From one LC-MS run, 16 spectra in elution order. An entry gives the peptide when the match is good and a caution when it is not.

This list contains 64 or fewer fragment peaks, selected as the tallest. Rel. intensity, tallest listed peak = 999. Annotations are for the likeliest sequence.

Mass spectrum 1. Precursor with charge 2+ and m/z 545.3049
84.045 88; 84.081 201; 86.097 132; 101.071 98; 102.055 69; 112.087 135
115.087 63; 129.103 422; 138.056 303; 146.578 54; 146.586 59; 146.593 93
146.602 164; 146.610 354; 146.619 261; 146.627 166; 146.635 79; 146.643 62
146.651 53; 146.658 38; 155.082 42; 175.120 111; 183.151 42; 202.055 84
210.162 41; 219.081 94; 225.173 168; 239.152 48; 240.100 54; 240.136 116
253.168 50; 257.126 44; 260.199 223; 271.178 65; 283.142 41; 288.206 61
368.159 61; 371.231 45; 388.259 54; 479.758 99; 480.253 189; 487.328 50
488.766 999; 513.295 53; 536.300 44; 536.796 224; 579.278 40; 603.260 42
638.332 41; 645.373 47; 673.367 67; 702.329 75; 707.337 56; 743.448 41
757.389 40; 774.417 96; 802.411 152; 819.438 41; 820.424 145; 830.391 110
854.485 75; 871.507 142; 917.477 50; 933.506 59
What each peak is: none made
Ranking: unidentified
Observed mass: 1088.595 Da

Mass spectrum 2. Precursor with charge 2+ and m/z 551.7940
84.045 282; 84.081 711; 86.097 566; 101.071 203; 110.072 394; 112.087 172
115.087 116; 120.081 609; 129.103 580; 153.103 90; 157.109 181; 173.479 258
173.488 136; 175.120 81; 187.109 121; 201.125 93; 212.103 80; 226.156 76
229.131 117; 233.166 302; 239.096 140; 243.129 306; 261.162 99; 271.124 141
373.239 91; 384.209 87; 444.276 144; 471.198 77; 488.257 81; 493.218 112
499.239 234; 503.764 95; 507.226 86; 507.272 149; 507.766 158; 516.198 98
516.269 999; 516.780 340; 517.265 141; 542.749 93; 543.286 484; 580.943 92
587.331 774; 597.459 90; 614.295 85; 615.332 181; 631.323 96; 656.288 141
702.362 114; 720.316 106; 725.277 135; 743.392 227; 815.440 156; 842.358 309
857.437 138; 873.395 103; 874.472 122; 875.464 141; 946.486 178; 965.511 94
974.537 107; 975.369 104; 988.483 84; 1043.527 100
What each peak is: imm. Q-NH3 84.045, imm. L/I 86.097, imm. Q 101.071, imm. R-NH3 112.087, y2-NH3 229.131, b2-NH3 271.124, a3 373.239, b3-NH3 384.209, y4 488.257, b4-NH3 499.239, b8++ 507.272, b4 516.269, parent-NH3++ 543.286, y5 587.331, b5 615.332, y6 702.362, b6 743.392, y7 815.440, b7 857.437, y8 946.486
Ranking:
1. RMIDVQNRA	high, 99%
Calculated mass: 1101.5713 Da; Source protein: GDP-L-fucose synthase (GFUS, Q13630); Observed mass: 1101.573 Da

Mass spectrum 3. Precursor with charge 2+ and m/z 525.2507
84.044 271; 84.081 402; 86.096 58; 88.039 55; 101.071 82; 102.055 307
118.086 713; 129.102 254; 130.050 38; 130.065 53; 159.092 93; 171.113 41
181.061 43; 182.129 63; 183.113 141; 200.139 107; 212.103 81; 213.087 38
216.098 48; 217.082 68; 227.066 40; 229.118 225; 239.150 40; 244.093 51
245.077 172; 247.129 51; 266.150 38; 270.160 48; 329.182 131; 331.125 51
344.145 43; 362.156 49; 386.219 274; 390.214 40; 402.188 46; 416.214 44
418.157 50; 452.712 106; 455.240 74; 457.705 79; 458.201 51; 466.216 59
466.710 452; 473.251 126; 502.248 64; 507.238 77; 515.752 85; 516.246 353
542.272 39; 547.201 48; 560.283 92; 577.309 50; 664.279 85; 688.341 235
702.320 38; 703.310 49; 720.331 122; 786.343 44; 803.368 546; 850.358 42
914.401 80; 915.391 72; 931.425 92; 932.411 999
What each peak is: imm. E-H2O 84.044, imm. K-NH3 84.081, imm. D 88.039, imm. Q 101.071, imm. E 102.055, y1 118.086, imm. W 159.092, b2-H2O 182.129, b2-NH3 183.113, b2 200.139, internal SQ 216.098, internal DE-CO 217.082, internal DE-H2O 227.066, y2-H2O 229.118, internal QD 244.093, internal DE 245.077, y2 247.129, internal SQD 331.125, y3-H2O 344.145, y3 362.156, b3 386.219, b7++ 402.188, internal SSQD 418.157, b4-H2O 455.240, b8-H2O++ 457.705, b8-NH3++ 458.201, b8++ 466.710, b4 473.251, parent-H2O++ 516.246, b5-H2O 542.272, b5 560.283, y6 664.279, b6 688.341, b7-NH3 786.343, b7 803.368, y7 850.358, b8-H2O 914.401, b8-NH3 915.391, b8 932.411
Ranking:
1. KAWSSQDEV	high, 99%
Calculated mass: 1048.4825 Da; Source protein: Pleckstrin homology domain-containing family G member 3 (PLEKHG3, A1L390); Observed mass: 1048.487 Da

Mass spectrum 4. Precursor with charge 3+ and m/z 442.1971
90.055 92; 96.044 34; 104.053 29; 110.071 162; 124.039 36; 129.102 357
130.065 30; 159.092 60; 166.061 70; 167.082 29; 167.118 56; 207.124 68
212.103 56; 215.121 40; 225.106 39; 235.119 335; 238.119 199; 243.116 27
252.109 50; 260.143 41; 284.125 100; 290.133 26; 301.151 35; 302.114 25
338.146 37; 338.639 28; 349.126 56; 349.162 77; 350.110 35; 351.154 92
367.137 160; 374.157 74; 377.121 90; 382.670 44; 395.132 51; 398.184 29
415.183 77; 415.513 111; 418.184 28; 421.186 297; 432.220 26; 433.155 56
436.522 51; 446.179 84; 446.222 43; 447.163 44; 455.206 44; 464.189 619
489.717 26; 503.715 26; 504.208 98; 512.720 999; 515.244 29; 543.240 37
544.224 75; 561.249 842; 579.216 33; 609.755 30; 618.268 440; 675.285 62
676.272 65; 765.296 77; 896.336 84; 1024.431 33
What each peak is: y1 90.055, imm. M 104.053, imm. H 110.071, imm. W 159.092, internal PH-CO 207.124, internal PN 212.103, internal PH 235.119, b2-NH3 243.116, internal HN 252.109, b2 260.143, y3-NH3 284.125, y3 301.151, internal WD 302.114, internal PHN 349.162, internal HND 367.137, y7-NH3++ 374.157, y7++ 382.670, b6++ 398.184, internal MWD 433.155, parent-NH3+++ 436.522, b3 446.222, b7++ 455.206, internal DPHN 464.189, b8-H2O++ 503.715, b8-NH3++ 504.208, b8++ 512.720, b4-H2O 543.240, b4-NH3 544.224, b4 561.249, b10-NH3++ 609.755, b10++ 618.268, internal PHNDPN 675.285, b8 1024.431
Ranking:
1. KMWDPHNDPNA	high, 99%
Calculated mass: 1323.5666 Da; Source protein: U1 small nuclear ribonucleoprotein 70 kDa (SNRNP70, P08621); Observed mass: 1323.569 Da

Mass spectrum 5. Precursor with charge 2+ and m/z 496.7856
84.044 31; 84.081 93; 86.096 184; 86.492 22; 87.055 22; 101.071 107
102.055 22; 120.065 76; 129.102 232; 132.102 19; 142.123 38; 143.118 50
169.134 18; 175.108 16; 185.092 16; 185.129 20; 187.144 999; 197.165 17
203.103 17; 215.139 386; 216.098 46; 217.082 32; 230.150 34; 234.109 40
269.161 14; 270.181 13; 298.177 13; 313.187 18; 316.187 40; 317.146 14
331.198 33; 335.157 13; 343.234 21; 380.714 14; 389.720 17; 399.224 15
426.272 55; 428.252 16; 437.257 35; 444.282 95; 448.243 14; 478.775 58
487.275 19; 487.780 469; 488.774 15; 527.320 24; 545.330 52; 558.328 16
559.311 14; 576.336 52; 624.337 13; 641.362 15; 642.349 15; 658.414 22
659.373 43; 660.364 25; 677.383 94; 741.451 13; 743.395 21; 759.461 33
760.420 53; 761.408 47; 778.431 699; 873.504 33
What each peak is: imm. K-NH3 84.081, imm. L/I 86.096, imm. N 87.055, y1-H2O 102.055, y1 120.065, internal TT-CO 175.108, internal TT-H2O 185.092, a2 187.144, internal TT 203.103, b2 215.139, y2-H2O 216.098, y2-NH3 217.082, internal TK 230.150, y2 234.109, b3-H2O 298.177, internal TTK-H2O 313.187, b3 316.187, y3-H2O 317.146, internal TTK 331.198, y3 335.157, internal TKL 343.234, y7-H2O++ 380.714, y7++ 389.720, b4-H2O 399.224, b8-H2O++ 428.252, b8++ 437.257, internal LTTK 444.282, y4 448.243, parent-H2O++ 487.780, b5-H2O 527.320, b5 545.330, y5-H2O 558.328, y5-NH3 559.311, y5 576.336, b6 658.414, y6-H2O 659.373, y6 677.383, b7-H2O 741.451, b7 759.461, y7-H2O 760.420, y7-NH3 761.408, y7 778.431, b8 873.504
Ranking:
1. TLTTKLTNT	high, 99%
Calculated mass: 991.5550 Da; Source protein: Cytochrome c oxidase subunit 2 (MT-CO2, P00403); Observed mass: 991.557 Da

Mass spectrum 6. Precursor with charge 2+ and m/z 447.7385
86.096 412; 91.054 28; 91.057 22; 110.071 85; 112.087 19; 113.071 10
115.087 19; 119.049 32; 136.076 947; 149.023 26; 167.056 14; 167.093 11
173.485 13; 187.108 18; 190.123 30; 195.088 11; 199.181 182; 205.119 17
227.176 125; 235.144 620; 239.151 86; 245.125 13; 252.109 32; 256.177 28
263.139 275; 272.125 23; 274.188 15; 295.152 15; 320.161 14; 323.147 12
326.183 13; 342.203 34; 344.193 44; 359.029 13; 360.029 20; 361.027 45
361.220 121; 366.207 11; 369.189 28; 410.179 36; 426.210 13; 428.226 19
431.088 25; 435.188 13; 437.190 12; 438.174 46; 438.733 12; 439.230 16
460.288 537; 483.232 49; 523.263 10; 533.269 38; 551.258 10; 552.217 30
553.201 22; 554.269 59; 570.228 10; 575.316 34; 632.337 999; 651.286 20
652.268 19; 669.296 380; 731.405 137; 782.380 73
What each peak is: imm. R-NH3 112.087, imm. Y 136.076, y2-H2O 187.108, y2 205.119, a2 235.144, internal VR 256.177, b2 263.139, internal VGD 272.125, b3 320.161, y3-NH3 344.193, y3 361.220, y7++ 366.207, internal GDVR 428.226, b4 435.188, parent-H2O++ 438.733, y4 460.288, y5 575.316, y6 632.337, y7 731.405
Ranking:
1. YVGDVRSV	high, 99%
Calculated mass: 893.4607 Da; Source protein: DNA (cytosine-5)-methyltransferase 3A (DNMT3A, Q9Y6K1); Observed mass: 893.462 Da
Apparently also in the isolation window: ILDAGGHNV, charge 2, m/z 448.24; its peaks: b2 227.176, b3 342.203, y3 369.189, y4 426.210, y5 483.232, y6 554.269, y7 669.296, y8 782.380

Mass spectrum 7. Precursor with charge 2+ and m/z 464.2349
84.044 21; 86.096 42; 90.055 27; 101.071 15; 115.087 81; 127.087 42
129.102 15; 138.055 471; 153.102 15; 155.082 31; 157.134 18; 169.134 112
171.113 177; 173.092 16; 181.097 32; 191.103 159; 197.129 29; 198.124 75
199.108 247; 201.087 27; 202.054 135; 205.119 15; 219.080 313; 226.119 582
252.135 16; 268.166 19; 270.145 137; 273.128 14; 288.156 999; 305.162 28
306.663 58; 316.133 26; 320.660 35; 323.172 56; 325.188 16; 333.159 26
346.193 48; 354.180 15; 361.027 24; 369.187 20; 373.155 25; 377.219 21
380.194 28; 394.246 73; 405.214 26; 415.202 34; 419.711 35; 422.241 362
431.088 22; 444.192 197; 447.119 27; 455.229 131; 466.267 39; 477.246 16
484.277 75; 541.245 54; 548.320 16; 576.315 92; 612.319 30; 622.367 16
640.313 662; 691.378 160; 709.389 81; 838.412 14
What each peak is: imm. Q-NH3 84.044, y1 90.055, imm. Q 101.071, b2-CH4SO 155.082, internal PV-CO 169.134, internal PT-CO 171.113, y2-H2O 173.092, internal PT-H2O 181.097, y2 191.103, internal PV 197.129, internal PQ-CO 198.124, internal PT 199.108, b2 219.080, internal PQ 226.119, b3-CH4SO 252.135, y3-H2O 270.145, y3 288.156, b3 316.133, internal PQP 323.172, internal QPV 325.188, internal M[+15.9949]PQ 373.155, b4-CH4SO 380.194, internal PQPV 422.241, b4 444.192, parent-H2O++ 455.229, y5-H2O 466.267, b5-CH4SO 477.246, y5 484.277, b5 541.245, b6-CH4SO 576.315, a6 612.319, b6 640.313, y7-H2O 691.378, y7 709.389, b8 838.412
Ranking:
1. AM[+15.9949]PQPVPTA	high, 99%
Calculated mass: 926.4532 Da; Source protein: Small ribosomal subunit protein uS3 (RPS3, P23396); Observed mass: 926.455 Da

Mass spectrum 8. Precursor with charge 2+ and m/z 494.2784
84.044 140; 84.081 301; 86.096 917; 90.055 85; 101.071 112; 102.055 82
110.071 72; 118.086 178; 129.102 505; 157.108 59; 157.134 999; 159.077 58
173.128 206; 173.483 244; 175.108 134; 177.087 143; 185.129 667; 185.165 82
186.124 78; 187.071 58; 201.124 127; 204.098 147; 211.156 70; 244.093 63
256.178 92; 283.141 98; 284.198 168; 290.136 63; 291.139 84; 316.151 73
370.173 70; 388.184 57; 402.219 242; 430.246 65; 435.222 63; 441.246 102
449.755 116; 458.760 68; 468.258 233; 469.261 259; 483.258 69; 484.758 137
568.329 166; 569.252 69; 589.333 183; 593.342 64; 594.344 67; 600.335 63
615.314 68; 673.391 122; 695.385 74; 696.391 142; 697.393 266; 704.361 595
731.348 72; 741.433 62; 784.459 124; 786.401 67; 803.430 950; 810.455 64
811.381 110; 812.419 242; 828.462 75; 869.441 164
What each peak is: imm. K-NH3 84.081, imm. L/I 86.096, y1 90.055, a2 157.134, internal SI-CO 173.128, b2 185.129, internal GK 186.124, y2-NH3 187.071, internal SI 201.124, y2 204.098, b3 284.198, internal DGKS 388.184, y8++ 402.219, b9-NH3++ 441.246, b9++ 449.755, y9++ 458.760, y6 589.333, y7 704.361, b8 784.459, y8-NH3 786.401, y8 803.430
Ranking:
1. ALVDGKSINA	high, 99%
Calculated mass: 986.5397 Da; Source protein: Non-selective voltage-gated ion channel VDAC2 (VDAC2, P45880); Observed mass: 986.542 Da

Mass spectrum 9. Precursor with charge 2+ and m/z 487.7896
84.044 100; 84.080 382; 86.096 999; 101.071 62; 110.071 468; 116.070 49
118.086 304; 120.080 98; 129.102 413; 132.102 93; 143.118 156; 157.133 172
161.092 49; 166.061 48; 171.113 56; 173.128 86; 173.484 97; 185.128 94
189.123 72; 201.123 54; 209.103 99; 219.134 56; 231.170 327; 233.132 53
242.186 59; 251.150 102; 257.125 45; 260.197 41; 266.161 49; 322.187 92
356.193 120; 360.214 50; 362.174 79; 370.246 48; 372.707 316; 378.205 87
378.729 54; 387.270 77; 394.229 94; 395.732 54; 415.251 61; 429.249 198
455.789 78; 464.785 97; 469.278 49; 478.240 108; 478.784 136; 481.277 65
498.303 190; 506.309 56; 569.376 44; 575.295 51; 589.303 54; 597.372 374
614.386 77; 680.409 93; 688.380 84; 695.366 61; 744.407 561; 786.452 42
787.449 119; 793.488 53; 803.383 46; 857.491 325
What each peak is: imm. Q-NH3 84.044, imm. K-NH3 84.080, imm. L/I 86.096, imm. Q 101.071, y1 118.086, internal LG-CO 143.118, internal LG 171.113, y2 231.170, b2 242.186, internal GAQ 257.125, internal GAQV 356.193, b4 370.246, b7++ 372.707, y3 378.205, b8++ 429.249, parent-CH4SO++ 455.789, parent-H2O++ 478.784, b5-NH3 481.277, b5 498.303, a6 569.376, b6 597.372, b7-CH4SO 680.409, b7 744.407, b8-CH4SO 793.488, b8 857.491
Ranking:
1. KLGAQVM[+15.9949]LV	high, 98%
Calculated mass: 973.5630 Da; Source protein: ATP-dependent DNA helicase PIF1 (PIF1, Q9H611); Observed mass: 973.565 Da

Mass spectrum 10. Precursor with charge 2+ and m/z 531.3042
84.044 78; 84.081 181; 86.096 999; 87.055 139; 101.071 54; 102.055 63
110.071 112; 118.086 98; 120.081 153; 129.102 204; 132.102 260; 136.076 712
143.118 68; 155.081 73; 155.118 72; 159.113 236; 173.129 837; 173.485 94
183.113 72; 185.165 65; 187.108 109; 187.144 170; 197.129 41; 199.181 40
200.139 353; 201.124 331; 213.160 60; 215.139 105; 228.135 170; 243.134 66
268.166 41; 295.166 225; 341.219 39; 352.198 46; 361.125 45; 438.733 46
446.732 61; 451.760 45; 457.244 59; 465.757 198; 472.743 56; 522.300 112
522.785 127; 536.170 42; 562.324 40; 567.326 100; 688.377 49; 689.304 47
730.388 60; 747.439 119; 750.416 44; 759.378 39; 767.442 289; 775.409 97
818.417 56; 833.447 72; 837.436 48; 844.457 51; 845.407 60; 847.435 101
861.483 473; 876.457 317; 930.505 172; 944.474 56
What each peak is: imm. K-NH3 84.081, imm. L/I 86.096, imm. N 87.055, y1 132.102, imm. Y 136.076, internal GP 155.081, a2 173.129, b2-H2O 183.113, internal LN-CO 200.139, b2 201.124, internal LN 228.135, internal GPL 268.166, y2 295.166, b9-NH3++ 457.244, b9++ 465.757, parent-H2O++ 522.300, parent-NH3++ 522.785, y5 562.324, y7 747.439, b8-NH3 750.416, b8 767.442, y8-NH3 844.457, y8 861.483, b9 930.505
Ranking:
1. SLNGKGPLYL	high, 99%
Calculated mass: 1060.5917 Da; Source protein: YTH domain-containing family protein 3 (YTHDF3, Q7Z739); Observed mass: 1060.594 Da

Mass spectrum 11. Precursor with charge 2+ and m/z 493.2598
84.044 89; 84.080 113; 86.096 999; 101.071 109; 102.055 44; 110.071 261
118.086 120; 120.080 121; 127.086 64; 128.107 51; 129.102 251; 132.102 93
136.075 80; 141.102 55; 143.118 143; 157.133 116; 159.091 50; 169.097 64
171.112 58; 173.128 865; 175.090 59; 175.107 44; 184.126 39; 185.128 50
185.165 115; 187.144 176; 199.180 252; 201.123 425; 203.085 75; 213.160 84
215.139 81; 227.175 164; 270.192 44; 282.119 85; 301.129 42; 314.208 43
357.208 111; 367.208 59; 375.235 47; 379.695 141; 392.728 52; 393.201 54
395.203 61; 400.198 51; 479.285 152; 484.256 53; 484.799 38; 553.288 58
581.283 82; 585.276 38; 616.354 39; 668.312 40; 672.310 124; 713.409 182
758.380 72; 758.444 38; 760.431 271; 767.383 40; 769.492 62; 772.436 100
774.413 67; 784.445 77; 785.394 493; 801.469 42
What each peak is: imm. L/I 86.096, imm. H 110.071, y1 118.086, imm. W 159.091, a2 173.128, internal VL-CO 185.165, b2 201.123, internal VL 213.160, internal SGH 282.119, b3 314.208, y7++ 393.201, internal LSGH 395.203, parent-H2O++ 484.256, y5 585.276, y6 672.310, y7-H2O 767.383, y7 785.394
Ranking:
1. TVLSGHWSV	fairly high, 95%
Calculated mass: 984.5029 Da; Source protein: Endoplasmic reticulum transmembrane helix translocase (ATP13A1, Q9HD20); Observed mass: 984.505 Da

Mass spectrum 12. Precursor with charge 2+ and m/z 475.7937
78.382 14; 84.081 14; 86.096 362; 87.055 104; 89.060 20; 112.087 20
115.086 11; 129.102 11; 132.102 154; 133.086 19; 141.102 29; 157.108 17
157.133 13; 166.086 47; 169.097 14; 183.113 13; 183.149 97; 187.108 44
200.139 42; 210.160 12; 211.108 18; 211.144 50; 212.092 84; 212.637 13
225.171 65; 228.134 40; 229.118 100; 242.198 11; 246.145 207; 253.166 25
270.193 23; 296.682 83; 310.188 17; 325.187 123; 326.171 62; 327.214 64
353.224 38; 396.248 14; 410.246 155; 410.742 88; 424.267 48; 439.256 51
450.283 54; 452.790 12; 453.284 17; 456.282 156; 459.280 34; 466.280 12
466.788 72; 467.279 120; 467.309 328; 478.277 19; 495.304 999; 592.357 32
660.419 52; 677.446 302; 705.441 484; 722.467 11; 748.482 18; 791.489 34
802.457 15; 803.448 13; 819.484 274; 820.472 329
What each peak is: imm. L/I 86.096, imm. N 87.055, imm. R-NH3 112.087, y1 132.102, internal PA-CO 141.102, internal PA 169.097, internal PL-CO 183.149, internal PL 211.144, b4++ 212.637, y2-H2O 228.134, y2-NH3 229.118, a2 242.198, y2 246.145, b2-NH3 253.166, b2 270.193, b6++ 296.682, b3-NH3 310.188, internal PLN 325.187, b3 327.214, b7++ 353.224, b8++ 410.246, b4 424.267, y4-NH3 439.256, y4 456.282, parent-H2O++ 466.788, parent-NH3++ 467.279, a5 467.309, b5-NH3 478.277, b5 495.304, b6 592.357, a7 677.446, b7 705.441, a8 791.489, b8-NH3 802.457, b8 819.484
Ranking:
1. RLGPAPLNL	high, 99%
Calculated mass: 949.5709 Da; Source protein: Cytochrome b-c1 complex subunit Rieske, mitochondrial (UQCRFS1, P47985); Observed mass: 949.573 Da

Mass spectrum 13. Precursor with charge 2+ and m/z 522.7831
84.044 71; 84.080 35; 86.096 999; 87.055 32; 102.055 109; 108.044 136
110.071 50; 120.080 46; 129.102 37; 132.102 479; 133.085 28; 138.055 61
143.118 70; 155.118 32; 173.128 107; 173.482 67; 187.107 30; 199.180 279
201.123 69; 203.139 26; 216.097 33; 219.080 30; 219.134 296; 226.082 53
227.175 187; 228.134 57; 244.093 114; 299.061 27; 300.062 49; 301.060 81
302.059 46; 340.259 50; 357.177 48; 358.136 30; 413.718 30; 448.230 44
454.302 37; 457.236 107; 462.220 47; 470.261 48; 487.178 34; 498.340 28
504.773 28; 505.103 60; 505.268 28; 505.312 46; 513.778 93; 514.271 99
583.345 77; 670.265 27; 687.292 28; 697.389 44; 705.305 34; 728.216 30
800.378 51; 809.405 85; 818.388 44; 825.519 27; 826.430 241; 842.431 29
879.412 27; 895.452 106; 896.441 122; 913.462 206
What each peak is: imm. E-H2O 84.044, imm. L/I 86.096, imm. N 87.055, imm. E 102.055, y1 132.102, a2 199.180, y2-H2O 201.123, internal NE-CO 216.097, y2 219.134, internal NE-H2O 226.082, b2 227.175, internal LN 228.134, internal NE 244.093, b3 340.259, internal LNE 357.177, internal NEN 358.136, b4 454.302, y4 462.220, internal LLNE 470.261, internal NENE 487.178, parent-H2O++ 513.778, parent-NH3++ 514.271, b5 583.345, y6-H2O 687.292, b6 697.389, y6 705.305, y7-H2O 800.378, b7-NH3 809.405, y7 818.388, b7 826.430, b8-H2O 895.452, b8-NH3 896.441, b8 913.462
Ranking:
1. LLLNENESL	high, 99%
Calculated mass: 1043.5499 Da; Source protein: Ribosomal L1 domain-containing protein 1 (RSL1D1, O76021); Observed mass: 1043.552 Da

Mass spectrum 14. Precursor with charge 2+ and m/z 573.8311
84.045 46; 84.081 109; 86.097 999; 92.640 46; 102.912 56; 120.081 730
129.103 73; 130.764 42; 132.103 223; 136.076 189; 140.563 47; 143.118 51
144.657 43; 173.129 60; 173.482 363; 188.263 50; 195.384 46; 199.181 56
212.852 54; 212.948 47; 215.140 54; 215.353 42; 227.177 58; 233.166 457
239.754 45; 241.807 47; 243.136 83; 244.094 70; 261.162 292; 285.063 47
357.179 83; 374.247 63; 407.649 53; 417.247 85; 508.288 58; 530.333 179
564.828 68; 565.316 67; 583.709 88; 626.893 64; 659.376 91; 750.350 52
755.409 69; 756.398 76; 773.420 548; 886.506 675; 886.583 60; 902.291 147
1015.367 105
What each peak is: imm. E-H2O 84.045, imm. L/I 86.097, imm. F 120.081, y1 132.103, internal LL-CO 199.181, internal EL-CO 215.140, internal LL 227.177, a2 233.166, internal EL 243.136, internal NE 244.094, b2 261.162, internal LNE 357.179, b3 374.247, y3 417.247, b8++ 508.288, y4 530.333, parent-H2O++ 564.828, parent-NH3++ 565.316, y5 659.376, y6-H2O 755.409, y6-NH3 756.398, y6 773.420, y7 886.506
Ranking:
1. FLLNELERL	high, 99%
Calculated mass: 1145.6445 Da; Source protein: Cysteine sulfinic acid decarboxylase (CSAD, Q9Y600); Observed mass: 1145.648 Da

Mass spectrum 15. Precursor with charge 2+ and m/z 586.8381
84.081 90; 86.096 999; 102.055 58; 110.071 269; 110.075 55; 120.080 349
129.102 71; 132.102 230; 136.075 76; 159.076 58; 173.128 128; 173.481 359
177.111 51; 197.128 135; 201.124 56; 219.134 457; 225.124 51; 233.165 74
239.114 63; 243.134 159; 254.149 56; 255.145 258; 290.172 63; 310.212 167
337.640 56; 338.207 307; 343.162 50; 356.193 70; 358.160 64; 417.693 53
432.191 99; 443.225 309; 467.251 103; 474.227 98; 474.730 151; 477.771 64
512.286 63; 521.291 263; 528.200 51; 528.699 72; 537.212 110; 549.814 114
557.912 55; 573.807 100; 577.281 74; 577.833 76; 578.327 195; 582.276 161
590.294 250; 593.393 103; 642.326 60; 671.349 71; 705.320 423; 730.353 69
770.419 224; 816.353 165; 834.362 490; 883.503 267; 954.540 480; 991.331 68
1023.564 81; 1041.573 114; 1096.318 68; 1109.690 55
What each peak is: imm. K-NH3 84.081, imm. L/I 86.096, imm. E 102.055, y1 132.102, y2-H2O 201.124, y2 219.134, y3 290.172, internal NEV 343.162, b8++ 477.771, b9-H2O++ 512.286, b9++ 521.291, parent-H2O++ 577.833, parent-NH3++ 578.327, b5 671.349, b6 770.419, b7 883.503, b8 954.540, b9-H2O 1023.564, b9 1041.573
Ranking:
1. KLWNEVLASL	high, 99%
Calculated mass: 1171.6601 Da; Source protein: E3 ubiquitin-protein ligase UHRF1 (UHRF1, Q96T88); Observed mass: 1171.662 Da

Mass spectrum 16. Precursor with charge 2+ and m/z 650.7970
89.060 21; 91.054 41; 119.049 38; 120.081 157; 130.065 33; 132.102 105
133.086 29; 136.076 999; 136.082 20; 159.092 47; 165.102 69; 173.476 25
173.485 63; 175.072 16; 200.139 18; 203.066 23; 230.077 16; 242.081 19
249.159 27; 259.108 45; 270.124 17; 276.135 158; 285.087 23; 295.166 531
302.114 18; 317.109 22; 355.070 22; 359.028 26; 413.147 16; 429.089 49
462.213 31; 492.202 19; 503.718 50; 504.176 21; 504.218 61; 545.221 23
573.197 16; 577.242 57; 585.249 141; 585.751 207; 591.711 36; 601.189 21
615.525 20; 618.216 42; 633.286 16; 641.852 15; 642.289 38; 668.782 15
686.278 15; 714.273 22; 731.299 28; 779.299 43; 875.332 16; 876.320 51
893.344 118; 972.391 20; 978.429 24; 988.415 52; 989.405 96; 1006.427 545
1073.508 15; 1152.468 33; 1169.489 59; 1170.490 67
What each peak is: imm. F 120.081, y1 132.102, imm. Y 136.076, imm. W 159.092, internal DS-CO 175.072, internal DS 203.066, internal DN 230.077, b2-NH3 259.108, b2 276.135, y2 295.166, internal WD 302.114, internal SDN 317.109, b3 462.213, internal WDSD 504.176, b4 577.242, parent-NH3++ 642.289, b6 779.299, b7-H2O 875.332, b7-NH3 876.320, b7 893.344, a8 978.429, b8-H2O 988.415, b8-NH3 989.405, b8 1006.427, b9-NH3 1152.468, b9 1169.489, b9 iso1 1170.490
Ranking:
1. FQWDSDNIYL	high, 99%
Calculated mass: 1299.5772 Da; Source protein: Serine/threonine-protein kinase ULK3 (ULK3, Q6PHR2); Observed mass: 1299.579 Da

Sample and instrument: Sample from Homo sapiens. Sample conditions: run type: fraction series; strain: SK-N-MC expressing HLA-A*02:01; material: cells; health: Ewing sarcoma; treatment: interferon gamma; dose: 100 IU/mL; time: 24 h; extract: HLA class I peptides (bb7.2 immunoprecipitation); fraction: 2. Which protease was used? None; the peptides were measured undigested. Fragment spectra were generated by HCD and measured on Orbitrap Fusion.